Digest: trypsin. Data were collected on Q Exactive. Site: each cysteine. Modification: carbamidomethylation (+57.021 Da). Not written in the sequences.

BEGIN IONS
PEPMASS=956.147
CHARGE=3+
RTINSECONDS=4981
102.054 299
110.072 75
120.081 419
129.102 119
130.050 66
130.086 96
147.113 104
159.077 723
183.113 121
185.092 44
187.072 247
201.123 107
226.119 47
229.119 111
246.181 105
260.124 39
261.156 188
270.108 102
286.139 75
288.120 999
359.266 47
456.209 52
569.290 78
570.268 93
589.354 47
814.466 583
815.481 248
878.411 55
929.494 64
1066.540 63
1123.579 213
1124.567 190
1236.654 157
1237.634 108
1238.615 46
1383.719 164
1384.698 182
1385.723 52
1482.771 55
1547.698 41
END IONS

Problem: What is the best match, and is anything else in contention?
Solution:
- TGEVSDFTTEGLFVFIGHDPQTELVK	confident

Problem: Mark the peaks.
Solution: 147.113 [y1 +K]; 246.181 [y2 +V]; 359.266 [y3 +L]; 589.354 [y5 +TE]; 814.466 [y7 +PQ]; 929.494 [y8 +D]; 1066.540 [y9 +H]; 1123.579 [y10 +G]; 1236.654 [y11 +I]; 1383.719 [y12 +F]; 1482.771 [y13 +V]; 159.077 [b2 +TG]; 288.120 [b3 +E]; 129.102 [y1-H2O]; 130.086 [y1-NH3]; 270.108 [b3-H2O]; 456.209 [b5-H2O]; 260.124 [a3]; 187.072 [int(GE)]; 201.123 [int(EV-CO)]; 226.119 [int(PQ)]; 229.119 [int(EV)]; 286.139 [int(GEV)]; 569.290 [int(PQTEL)]; 102.054 [immonium E]; 110.072 [immonium H]; 120.081 [immonium F]

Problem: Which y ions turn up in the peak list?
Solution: y1, y2, y3, y5, y7, y8, y9, y10, y11, y12 and y13.

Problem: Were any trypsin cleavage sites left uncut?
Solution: Zero missed sites.

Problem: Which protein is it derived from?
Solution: Thioredoxin reductase (HMPREF9195_02121, A0AA87TE86, Treponema medium), residues 225 to 250.